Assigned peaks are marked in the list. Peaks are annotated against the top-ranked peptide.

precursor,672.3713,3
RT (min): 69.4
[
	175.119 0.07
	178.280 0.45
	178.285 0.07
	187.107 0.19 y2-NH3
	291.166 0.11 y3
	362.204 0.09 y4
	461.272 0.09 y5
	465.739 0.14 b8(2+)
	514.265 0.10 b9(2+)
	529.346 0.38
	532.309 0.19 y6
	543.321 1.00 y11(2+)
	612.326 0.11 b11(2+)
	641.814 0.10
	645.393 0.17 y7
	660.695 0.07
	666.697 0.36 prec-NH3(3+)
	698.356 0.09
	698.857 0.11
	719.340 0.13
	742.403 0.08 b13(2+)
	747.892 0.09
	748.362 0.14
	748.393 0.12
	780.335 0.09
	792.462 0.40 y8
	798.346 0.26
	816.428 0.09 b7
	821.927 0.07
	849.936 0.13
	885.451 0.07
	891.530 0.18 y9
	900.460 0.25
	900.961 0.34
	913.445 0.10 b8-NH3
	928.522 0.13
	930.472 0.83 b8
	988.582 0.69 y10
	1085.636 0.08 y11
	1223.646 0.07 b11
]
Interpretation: KTLLNMDNPPVFLAVASGK (near certain, 99%)
Molecular formula: C91H151N23O26S | Theoretical neutral mass: 2014.0921 Da | Mass error: -0.0 ppm | Bonds covered: 10 of 18 | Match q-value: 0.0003 | Protein's organism: Bacillus subtilis | Stretches of unproven order: K1-D7, S17-K19

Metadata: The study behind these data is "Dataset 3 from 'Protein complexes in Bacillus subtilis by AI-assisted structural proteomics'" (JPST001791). The analysed material came from Bacillus subtilis subsp. subtilis str. 168. Cleavage enzyme: trypsin. Mass spectrometer used: Orbitrap Fusion Lumos.